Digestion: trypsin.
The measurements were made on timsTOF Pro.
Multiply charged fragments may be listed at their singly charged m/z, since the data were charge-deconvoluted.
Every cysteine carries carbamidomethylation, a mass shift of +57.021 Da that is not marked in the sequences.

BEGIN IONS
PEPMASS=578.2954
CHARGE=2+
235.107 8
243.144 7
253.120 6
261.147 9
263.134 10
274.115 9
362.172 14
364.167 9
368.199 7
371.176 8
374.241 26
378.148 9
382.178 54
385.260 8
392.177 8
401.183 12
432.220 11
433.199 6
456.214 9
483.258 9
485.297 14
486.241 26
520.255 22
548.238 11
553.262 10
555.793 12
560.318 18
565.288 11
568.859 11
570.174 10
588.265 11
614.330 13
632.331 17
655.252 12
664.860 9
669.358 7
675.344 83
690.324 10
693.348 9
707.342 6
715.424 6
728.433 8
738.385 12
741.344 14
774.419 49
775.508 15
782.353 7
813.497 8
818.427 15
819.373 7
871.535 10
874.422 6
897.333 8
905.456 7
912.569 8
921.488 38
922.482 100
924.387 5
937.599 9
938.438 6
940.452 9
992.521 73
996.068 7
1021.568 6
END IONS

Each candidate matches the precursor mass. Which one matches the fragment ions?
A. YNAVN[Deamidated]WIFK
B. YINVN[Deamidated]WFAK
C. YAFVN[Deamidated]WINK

YAFVN[Deamidated]WINK, choice C. Match counts for b and y ions: 1 for A, 2 for B and 9 for C.

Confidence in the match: 99%
Peak annotations: [(675.344, "y5"), (992.521, "y8"), (382.178, "b3"), (774.419, "y6"), (921.488, "y7"), (374.241, "y3"), (560.318, "y4"), (362.172, "int(FVN[Deamidated])"), (401.183, "int(VN[Deamidated]W)"), (364.167, "b3-H2O"), (235.107, "b2"), (243.144, "y2-H2O"), (782.353, "b6")]